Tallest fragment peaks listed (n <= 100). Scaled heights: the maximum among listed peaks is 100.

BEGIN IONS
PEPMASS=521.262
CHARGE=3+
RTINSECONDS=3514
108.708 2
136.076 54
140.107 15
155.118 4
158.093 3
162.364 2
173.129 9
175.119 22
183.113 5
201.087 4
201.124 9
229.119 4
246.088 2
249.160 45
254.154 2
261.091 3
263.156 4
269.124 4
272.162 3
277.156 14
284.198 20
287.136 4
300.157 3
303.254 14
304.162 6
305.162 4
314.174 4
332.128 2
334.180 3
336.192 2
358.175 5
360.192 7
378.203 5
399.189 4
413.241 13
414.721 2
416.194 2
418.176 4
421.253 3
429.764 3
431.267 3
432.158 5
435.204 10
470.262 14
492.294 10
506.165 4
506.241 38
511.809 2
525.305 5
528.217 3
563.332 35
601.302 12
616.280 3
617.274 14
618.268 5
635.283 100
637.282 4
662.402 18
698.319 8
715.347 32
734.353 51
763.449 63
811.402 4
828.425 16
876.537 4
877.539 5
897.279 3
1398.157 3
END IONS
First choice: VK[+56.0262]EGMNIVEAMER
Estimated confidence: medium
Fragment assignments: 175.119 = y1; 304.162 = y2; 435.204 = y3; 506.241 = y4; 635.283 = y5; 734.353 = y6; 284.198 = b2; 413.241 = b3; 470.262 = b4; 601.302 = b5; 715.347 = b6; 358.175 = b6^2; 828.425 = b7; 414.721 = b7^2; 158.093 = y1-NH3; 287.136 = y2-NH3; 418.176 = y3-NH3; 617.274 = y5-H2O; 698.319 = b6-NH3; 811.402 = b7-NH3; 201.087 = int EA; 201.124 = int VE-CO; 229.119 = int VE; 261.091 = int ME; 300.157 = int VEA; 314.174 = int K[+56.0262]E; 332.128 = int EAM; 432.158 = int EGMN

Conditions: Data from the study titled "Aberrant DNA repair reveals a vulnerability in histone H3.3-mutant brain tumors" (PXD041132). Source species: Homo sapiens. Sample conditions: strain: U2OS; material: cells (histone gel bands from total extract). Protein cleavage by trypsin. Instrument: Q Exactive HF; fragmentation: HCD.